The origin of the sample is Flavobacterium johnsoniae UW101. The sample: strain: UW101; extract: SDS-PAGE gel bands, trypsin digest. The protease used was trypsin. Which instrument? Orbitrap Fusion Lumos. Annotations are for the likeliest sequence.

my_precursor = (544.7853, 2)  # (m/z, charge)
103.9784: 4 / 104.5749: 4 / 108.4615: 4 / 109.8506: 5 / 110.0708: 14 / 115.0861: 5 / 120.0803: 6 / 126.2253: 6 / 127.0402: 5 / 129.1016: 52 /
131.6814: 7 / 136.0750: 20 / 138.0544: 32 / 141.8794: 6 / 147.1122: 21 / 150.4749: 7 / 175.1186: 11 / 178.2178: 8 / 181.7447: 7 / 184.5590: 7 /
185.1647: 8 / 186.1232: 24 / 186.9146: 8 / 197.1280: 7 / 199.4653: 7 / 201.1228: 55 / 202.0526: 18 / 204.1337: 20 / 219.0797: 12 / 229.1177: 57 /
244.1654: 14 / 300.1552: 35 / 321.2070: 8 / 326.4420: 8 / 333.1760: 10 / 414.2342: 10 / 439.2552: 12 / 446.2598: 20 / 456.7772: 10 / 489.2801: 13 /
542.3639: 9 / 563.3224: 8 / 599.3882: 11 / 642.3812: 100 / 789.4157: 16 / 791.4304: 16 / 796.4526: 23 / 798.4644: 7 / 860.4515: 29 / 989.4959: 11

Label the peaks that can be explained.
642.3812,y6
229.1177,b2
201.1228,a2
129.1016,y1-H2O
300.1552,b3
860.4515,y8
186.1232,y2-H2O
796.4526,y8-CH4SO
147.1122,y1
204.1337,y2
446.2598,y4
789.4157,y7
219.0797,internal AM(+15.99)
439.2552,internal PVLE
989.4959,y9
333.1760,y3
197.1280,internal PV

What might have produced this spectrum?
{"VEAM(+15.99)PVLEGK": 0.99}

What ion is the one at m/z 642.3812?
Ion y6 is the peak at m/z 642.3812: the last 6 residues (PVLEGK), charge 1+.

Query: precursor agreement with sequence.
Error -2.1 ppm vs. calculated m/z 544.7864.

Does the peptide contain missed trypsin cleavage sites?
Zero.